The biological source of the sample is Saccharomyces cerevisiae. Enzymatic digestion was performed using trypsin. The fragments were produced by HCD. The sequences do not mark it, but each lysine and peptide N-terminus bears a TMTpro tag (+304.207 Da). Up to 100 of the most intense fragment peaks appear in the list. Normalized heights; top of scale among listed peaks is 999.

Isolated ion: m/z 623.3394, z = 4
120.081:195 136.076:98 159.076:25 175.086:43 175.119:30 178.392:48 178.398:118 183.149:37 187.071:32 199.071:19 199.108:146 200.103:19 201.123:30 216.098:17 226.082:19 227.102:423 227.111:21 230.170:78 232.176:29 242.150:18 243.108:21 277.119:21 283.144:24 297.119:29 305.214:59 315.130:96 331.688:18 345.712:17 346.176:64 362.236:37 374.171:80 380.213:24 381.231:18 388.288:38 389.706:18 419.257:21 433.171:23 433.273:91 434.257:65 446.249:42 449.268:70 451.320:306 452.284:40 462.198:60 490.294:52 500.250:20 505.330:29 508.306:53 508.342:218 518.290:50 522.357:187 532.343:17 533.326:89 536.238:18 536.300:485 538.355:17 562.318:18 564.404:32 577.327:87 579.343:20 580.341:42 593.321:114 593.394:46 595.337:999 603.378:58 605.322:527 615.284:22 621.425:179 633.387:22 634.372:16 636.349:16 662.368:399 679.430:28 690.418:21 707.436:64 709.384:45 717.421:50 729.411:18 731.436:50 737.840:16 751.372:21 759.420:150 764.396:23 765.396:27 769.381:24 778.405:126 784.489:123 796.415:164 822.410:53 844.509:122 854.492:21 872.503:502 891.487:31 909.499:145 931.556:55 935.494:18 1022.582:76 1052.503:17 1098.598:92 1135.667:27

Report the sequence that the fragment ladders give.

Given a precursor m/z of 623.3394 and a charge of 4+, the neutral mass equals 2489.328 Da.

y fragments, read from the C-terminus, starting with one water and one proton (19.018):
y1 451.320: +432.302 = K(+304.21)
y2 522.357: +71.037 = A
y3 593.394: +71.037 = A
y4 707.436: +114.042 = N
From the final y ion to the whole peptide (MH+): 1782.90 = residues not identified by this step

In the b series, reading runs from the N-terminus and begins at a proton (1.007):
b1 433.273: +432.266 = Q with the terminal +304.21
b2 580.341: +147.068 = F
b3 709.384: +129.043 = E
b4 796.415: +87.031 = S
b5 909.499: +113.084 = L/I
b6 1022.582: +113.083 = L/I
b7 1135.667: +113.085 = L/I

Given the precursor mass, the b ion at 1135.667 and the y ion at 707.436 break bonds that are 648.24 apart: residues not identified by this step

These singly charged ions give only part of the sequence: QFESLLL[648.24 Da]NAAK. L stands for leucine or isoleucine, which have the same mass.

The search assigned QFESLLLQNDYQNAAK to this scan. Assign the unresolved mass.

The gap of 648.24 is QNDYQ, calculated 648.250.
The whole peptide comes to 2489.341 Da, against 2489.328 measured.

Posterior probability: 0.99
Assigned peaks:
451.320 → y1
120.081 → imm. F
522.357 → y2
796.415 → b4
909.499 → b5
778.405 → b4-H2O
136.076 → imm. Y
433.273 → b1
1022.582 → b6
707.436 → y4
305.214 → tag ion
593.394 → y3
709.384 → b3
446.249 → y13++++
580.341 → b2
891.487 → y13++
505.330 → y2-NH3
1135.667 → b7
345.712 → y4-NH3++